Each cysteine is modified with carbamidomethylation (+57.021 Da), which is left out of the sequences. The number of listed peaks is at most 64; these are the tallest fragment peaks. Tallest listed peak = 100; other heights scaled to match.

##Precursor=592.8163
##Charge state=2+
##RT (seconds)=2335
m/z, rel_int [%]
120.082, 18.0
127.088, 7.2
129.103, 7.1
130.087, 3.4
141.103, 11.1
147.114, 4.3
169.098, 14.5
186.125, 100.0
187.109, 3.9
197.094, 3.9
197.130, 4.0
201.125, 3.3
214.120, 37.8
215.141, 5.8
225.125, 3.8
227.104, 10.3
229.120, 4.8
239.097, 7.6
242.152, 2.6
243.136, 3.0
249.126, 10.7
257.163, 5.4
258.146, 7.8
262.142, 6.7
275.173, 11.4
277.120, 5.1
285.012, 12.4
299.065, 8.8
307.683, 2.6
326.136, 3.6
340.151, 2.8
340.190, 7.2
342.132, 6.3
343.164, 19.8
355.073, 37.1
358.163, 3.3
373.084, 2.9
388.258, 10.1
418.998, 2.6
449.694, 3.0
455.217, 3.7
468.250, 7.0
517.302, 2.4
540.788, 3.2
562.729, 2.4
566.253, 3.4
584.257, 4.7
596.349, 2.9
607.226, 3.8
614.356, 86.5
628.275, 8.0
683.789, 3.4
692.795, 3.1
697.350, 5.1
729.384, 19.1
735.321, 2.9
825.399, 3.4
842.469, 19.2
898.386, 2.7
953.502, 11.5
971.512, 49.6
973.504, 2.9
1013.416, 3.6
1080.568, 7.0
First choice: NVEIDPEIQK
Estimated confidence: moderate
Close rivals: NVELDPEIQK (very low)
Leucine and isoleucine cannot be told apart here.
Observed mass: 1183.618 Da
Peak identities (best match): y1-H2O = 129.103, y1-NH3 = 130.087, y1 = 147.114, a2 = 186.125, b2-NH3 = 197.094, VE-CO internal = 201.125, b2 = 214.120, EI-CO internal = 215.141, EI-H2O internal = 225.125, PE internal = 227.104, VE internal = 229.120, IQ internal = 242.152, EI internal = 243.136, y2-H2O = 257.163, y2-NH3 = 258.146, y2 = 275.173, y5++ = 307.683, b3-NH3 = 326.136, EID-H2O internal = 340.151, PEI internal = 340.190, DPE internal = 342.132, b3 = 343.164, EID internal = 358.163, y3 = 388.258, EIDP internal = 455.217, PEIQ internal = 468.250, y4 = 517.302, y5-H2O = 596.349, y5 = 614.356, y6 = 729.384, y7 = 842.469, y8-H2O = 953.502, y8 = 971.512

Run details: The sample is from Homo sapiens. Ions fragmented via HCD.